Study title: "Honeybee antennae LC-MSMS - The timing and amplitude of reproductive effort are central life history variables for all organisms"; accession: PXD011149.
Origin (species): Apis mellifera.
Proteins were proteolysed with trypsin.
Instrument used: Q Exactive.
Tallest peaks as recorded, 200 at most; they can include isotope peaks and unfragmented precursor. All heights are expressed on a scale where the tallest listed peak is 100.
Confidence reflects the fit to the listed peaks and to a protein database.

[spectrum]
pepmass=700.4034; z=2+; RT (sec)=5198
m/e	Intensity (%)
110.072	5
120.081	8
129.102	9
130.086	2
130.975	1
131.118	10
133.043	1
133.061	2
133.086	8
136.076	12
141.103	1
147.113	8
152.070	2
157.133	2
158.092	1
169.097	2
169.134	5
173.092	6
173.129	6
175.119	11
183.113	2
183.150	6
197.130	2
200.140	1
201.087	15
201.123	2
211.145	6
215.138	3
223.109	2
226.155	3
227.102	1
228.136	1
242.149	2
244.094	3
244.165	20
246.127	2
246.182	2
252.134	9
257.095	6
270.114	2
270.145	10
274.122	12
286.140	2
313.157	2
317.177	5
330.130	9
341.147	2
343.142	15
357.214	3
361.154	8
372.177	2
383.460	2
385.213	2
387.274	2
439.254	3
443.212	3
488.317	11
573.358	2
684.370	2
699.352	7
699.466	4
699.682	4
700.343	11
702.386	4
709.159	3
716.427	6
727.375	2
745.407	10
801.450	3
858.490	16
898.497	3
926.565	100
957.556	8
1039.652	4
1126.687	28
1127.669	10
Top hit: LC(+57.02)SLPLLDTLVR (prob. 0.99)
Share of listed intensity explained: 46%
Backbone bonds with an ion: 7 of 11
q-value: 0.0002
Measured neutral mass: 1398.792 Da
Fragment assignments: 133.043 = immonium C(cam) | 158.092 = y(1)-NH3 | 173.129 = int. SL-CO | 175.119 = y(1) | 183.113 = int. SL-H2O | 183.150 = int. LP-CO | 197.130 = int. TL-H2O | 201.123 = int. SL | 211.145 = int. LP | 215.138 = int. TL | 246.127 = a(2) | 274.122 = b(2) | 343.142 = b(3)-H2O | 361.154 = b(3) | 387.274 = y(3) | 439.254 = int. PLLD | 488.317 = y(4) | 684.370 = b(6) | 716.427 = y(6) | 926.565 = y(8) | 1039.652 = y(9) | 1126.687 = y(10)
Likely interfering peptide: AEELVLGDVVEVK (2+, m/z 700.39): 147.113 = y(1) | 201.087 = b(2) | 246.182 = y(2) | 330.130 = b(3) | 443.212 = b(4) | 573.358 = y(5) | 745.407 = y(7) | 858.490 = y(8) | 957.556 = y(9)